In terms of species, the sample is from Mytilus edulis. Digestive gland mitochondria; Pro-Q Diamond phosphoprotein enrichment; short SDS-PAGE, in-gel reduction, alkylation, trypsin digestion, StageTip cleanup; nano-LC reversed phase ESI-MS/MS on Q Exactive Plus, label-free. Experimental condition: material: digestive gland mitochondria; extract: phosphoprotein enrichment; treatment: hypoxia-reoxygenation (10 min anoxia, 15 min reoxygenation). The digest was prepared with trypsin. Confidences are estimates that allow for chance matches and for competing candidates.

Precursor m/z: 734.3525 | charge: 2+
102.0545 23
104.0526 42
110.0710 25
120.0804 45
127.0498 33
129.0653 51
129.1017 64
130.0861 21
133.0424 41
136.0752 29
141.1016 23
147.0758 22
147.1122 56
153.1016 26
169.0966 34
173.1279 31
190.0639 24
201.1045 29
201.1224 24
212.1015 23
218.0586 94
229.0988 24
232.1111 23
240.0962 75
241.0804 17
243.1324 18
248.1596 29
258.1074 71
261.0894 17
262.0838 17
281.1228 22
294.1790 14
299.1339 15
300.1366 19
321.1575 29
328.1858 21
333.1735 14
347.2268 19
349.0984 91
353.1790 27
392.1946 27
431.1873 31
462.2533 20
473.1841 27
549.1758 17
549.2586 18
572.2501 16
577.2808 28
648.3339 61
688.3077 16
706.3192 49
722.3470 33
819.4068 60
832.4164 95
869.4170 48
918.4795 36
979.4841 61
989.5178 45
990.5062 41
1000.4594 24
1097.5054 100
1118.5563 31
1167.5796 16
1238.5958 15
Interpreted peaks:
147.1122,y(1) +K
321.1575,y(2) +C(+71.04)
392.1946,y(3) +A
722.3470,y(7)
869.4170,y(8) +F
1000.4594,y(9) +M
1097.5054,y(10) +P
549.2586,y(10)^2
258.1074,b(2) +EQ
129.1017,y(1)-H2O
130.0861,y(1)-NH3
240.0962,b(2)-H2O
241.0804,b(2)-NH3
353.1790,b(3)-H2O
102.0545,a(1)
104.0526,Imm-M
120.0804,Imm-F
Peptide call: EQLPMFGSSVAC(+71.04)K
Match probability: 90%
Chemical formula: C63H102N16O20S2
Calculated monoisotopic mass: 1466.6898 Da
Precursor mass error: +0.5 ppm
Explained intensity: 32%
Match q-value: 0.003
Measured neutral mass: 1466.690 Da
Stretches of unproven order: E1-Q2, G7-V10